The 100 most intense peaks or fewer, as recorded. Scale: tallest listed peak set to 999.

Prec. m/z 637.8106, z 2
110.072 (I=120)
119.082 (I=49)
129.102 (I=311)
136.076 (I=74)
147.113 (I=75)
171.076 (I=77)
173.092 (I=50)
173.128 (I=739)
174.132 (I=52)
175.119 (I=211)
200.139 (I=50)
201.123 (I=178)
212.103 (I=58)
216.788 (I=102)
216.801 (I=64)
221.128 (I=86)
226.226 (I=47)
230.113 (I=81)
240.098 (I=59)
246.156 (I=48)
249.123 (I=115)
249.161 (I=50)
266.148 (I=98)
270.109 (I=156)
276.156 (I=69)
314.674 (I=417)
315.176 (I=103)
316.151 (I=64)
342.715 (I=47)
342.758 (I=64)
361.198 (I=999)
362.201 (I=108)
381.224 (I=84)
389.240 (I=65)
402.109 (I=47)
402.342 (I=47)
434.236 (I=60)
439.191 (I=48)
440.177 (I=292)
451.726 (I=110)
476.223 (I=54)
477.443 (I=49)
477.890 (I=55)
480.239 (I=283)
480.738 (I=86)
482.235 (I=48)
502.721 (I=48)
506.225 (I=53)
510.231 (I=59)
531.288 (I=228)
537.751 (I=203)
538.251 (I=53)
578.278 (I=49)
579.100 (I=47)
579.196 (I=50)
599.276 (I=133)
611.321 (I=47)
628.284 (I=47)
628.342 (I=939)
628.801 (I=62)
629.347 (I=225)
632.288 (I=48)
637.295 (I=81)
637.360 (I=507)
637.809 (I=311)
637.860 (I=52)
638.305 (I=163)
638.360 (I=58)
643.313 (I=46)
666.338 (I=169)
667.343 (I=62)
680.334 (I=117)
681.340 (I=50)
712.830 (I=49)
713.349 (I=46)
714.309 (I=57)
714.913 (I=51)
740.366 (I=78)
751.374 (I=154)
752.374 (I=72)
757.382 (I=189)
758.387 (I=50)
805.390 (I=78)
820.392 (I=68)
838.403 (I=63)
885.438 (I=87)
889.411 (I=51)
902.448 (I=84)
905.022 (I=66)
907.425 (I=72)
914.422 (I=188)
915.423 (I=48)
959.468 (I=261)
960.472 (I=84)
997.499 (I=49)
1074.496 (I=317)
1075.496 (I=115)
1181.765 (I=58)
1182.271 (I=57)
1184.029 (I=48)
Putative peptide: TVDGPSNKDWR
ID confidence: 0.99
PTMs: none
Calculated mass: 1273.6051 Da
Error: +1.2 ppm
Explained intensity: 40%
Backbone bonds with an ion: 7 of 10
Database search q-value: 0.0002
Residues whose order the peaks leave open: T1-V2, S6-K8
Annotated peaks: {"173.128": "a2+", "174.132": "a2+ isotope", "175.119": "y1+", "201.123": "b2+", "270.109": "internal-DGP", "316.151": "b3+", "361.198": "y2+", "362.201": "y2+ isotope", "451.726": "y7++", "476.223": "y3+", "480.239": "y8++", "480.738": "y8++ isotope", "537.751": "y9++", "538.251": "y9++ isotope", "578.278": "y10-H2O++", "628.801": "p-H2O++", "637.809": "p++", "638.305": "p++ isotope", "805.390": "y6+", "902.448": "y7+", "914.422": "b9+", "915.423": "b9+ isotope", "959.468": "y8+", "960.472": "y8+ isotope", "1074.496": "y9+", "1075.496": "y9+ isotope"}

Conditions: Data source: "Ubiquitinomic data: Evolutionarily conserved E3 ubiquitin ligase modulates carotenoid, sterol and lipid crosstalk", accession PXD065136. The origin of the sample is Phaffia rhodozyma. Recorded for this sample: strain: CBS 6938; genotype: wild type; material: cells; time: 12 h culture; extract: K-ε-GG ubiquitin remnant peptide enrichment. Digestion was done with trypsin. How were the spectra acquired? On Q Exactive HF-X, using HCD.